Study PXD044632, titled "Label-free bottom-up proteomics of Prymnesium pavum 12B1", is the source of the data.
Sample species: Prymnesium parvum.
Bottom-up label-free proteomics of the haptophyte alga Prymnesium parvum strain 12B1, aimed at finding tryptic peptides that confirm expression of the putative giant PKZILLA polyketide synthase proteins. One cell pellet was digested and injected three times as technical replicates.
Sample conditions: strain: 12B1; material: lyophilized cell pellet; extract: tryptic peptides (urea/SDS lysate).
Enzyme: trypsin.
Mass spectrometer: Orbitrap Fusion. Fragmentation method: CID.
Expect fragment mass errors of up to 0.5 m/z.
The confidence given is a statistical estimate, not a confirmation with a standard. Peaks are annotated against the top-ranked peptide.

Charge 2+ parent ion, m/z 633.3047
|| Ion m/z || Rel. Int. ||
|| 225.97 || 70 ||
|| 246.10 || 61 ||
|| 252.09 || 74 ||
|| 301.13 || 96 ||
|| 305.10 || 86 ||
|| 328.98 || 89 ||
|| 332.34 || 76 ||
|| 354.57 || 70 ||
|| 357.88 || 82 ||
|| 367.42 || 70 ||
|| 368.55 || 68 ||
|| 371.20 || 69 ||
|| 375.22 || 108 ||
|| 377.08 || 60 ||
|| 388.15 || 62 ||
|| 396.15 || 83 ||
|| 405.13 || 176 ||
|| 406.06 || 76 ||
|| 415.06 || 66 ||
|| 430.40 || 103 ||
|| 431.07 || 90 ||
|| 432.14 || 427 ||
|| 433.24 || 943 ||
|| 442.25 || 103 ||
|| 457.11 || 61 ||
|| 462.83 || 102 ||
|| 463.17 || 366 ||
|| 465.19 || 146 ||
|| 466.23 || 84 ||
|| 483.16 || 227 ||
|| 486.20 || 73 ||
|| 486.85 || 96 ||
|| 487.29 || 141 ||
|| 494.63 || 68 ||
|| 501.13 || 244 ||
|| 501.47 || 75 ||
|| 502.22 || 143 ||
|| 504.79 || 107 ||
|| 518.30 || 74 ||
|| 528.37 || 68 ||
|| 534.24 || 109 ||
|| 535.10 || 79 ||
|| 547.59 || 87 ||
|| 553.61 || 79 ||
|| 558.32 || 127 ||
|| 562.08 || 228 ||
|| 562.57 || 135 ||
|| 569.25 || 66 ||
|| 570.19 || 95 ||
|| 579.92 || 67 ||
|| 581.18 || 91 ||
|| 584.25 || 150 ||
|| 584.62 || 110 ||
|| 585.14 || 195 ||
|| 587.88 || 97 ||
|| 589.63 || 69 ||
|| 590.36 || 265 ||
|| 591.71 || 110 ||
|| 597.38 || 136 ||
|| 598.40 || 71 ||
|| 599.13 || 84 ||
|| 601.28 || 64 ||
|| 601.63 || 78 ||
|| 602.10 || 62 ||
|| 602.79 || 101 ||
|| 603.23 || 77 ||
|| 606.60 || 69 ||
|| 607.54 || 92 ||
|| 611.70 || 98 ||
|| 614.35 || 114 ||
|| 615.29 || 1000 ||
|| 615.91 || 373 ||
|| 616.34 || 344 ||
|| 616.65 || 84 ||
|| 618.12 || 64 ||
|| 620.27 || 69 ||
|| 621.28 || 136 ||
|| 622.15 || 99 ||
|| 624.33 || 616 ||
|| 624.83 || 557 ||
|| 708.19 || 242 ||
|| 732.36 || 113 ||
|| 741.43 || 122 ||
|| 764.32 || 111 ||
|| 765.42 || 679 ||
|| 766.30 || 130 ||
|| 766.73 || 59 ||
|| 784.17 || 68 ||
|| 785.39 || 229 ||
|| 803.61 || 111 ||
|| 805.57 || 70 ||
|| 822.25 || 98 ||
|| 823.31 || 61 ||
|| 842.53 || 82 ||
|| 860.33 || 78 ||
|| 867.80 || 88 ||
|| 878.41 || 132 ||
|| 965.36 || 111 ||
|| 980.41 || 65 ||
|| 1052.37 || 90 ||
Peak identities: y5 = 463.17 | y6 = 534.24 | y7 = 621.28 | y8 = 708.19 | y9 = 765.42 | y10 = 878.41 | y11 = 965.36 | y12 = 1052.37 | b4 = 301.13 | b6 = 501.13 | b7 = 558.32 | b9 = 732.36 | y7-H2O = 603.23 | b10-H2O = 785.39 | b6-H2O or y11(2+) = 483.16 | p-H2O(2+) = 624.33 | y9 iso1 = 766.30
Candidate: AAASSLGSSAGGSSR
How sure: 99%
Competing matches: none
Modifications: none
Formula: C48H84N18O22
Error: -4.7 ppm
Share of listed intensity explained: 26%
Bond coverage: 8 of 14
Protein match: Uncharacterized protein (AB1Y20_019624, A0AB34JUW5)
Location: 93-107
Neutral mass: 1264.595 Da